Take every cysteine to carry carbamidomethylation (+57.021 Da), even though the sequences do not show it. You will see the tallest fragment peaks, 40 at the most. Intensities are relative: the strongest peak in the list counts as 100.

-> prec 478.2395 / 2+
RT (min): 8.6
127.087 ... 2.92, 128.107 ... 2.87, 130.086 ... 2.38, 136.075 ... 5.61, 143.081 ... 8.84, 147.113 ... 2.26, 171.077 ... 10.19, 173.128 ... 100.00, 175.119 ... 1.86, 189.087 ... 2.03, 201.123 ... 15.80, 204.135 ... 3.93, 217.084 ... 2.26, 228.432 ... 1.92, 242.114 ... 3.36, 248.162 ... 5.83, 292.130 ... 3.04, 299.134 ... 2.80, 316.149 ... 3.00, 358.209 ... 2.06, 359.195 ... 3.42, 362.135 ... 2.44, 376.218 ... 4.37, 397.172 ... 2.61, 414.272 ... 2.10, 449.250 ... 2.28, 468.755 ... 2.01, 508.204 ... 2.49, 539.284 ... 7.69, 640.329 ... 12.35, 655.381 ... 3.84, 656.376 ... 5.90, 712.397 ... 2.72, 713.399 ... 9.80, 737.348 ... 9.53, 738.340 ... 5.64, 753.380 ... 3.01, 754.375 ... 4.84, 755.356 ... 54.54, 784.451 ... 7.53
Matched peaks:
ion	m/z
y1-NH3+	130.086
imm. Y	136.075
y1+	147.113
a2+	173.128
internal DT-CO	189.087
b2+	201.123
internal DT	217.084
y2+	248.162
internal YQ	292.130
b3+	316.149
y3-H2O+	358.209
y3-NH3+	359.195
y3+	376.218
internal DTYQ	508.204
y4+	539.284
y5+	640.329
y6-H2O+	737.348
y6-NH3+	738.340
y6+	755.356
Potential peptides: {"SLDTYQTK": 0.99}
Elemental formula: C41H66N10O16
Theoretical neutral mass: 954.4658 Da
Precursor mass error: -1.4 ppm
Cleavages seen: 6 of 7
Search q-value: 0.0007
Cleavage: one end was not made by the enzyme

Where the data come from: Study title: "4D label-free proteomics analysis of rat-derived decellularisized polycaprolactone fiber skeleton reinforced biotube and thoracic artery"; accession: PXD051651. Organism: Rattus norvegicus. The sample: material: decellularized polycaprolactone fiber reinforced biotube. Proteins were proteolysed with trypsin. Fragmentation was carried out by HCD, with Orbitrap Fusion as the instrument.